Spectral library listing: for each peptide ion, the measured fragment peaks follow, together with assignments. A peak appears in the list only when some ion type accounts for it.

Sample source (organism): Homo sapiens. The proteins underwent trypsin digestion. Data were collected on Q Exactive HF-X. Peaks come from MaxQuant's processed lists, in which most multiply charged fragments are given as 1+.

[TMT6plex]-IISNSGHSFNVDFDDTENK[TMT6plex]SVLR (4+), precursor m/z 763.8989
(110.0712,100) H immonium;(120.0807,16) F immonium;(175.1190,22) y1;(207.1129,7) internal SF-CO;(225.0981,6) internal HS;(230.1702,29) cleaved tag;
(235.1078,5) internal SF;(262.1189,5) internal FN;(315.2594,6) a1;(343.2542,15) b1;(349.1502,5) internal SFN;(456.3383,13) b2;
(543.3705,9) b3;(657.4142,15) b4;(716.4510,4) a5;(726.4349,8) b5-H2O;(744.4464,20) b5;(773.4728,5) a6;
(783.4540,10) b6-H2O;(801.4677,75) b6;(910.5312,48) a7;(938.5263,38) b7;(945.6030,17) y6;(997.5635,17) a8;
(1007.5475,36) b8-H2O;(1025.5582,39) b8;(1144.6333,4) a9;(1154.6162,10) b9-H2O;(1172.6261,4) b9;(1175.6952,55) y8;
(1258.6746,3) a10;(1268.6550,10) b10-H2O;(1286.6681,20) b10;(1290.7219,33) y9;(1385.7366,5) b11;(1405.7468,8) y10;
(1482.7498,4) b12-H2O;(1500.7635,9) b12;(1552.8174,47) y11;(1667.8436,35) y12;(1766.9125,21) y13;(1863.9305,7) y14-NH3;
(1880.9564,28) y14;(2011.0060,4) y15-NH3;(2028.0243,27) y15;(2097.0383,12) y16-H2O;(2115.0564,35) y16;(2234.1057,4) y17-H2O
Estimated probability: 99%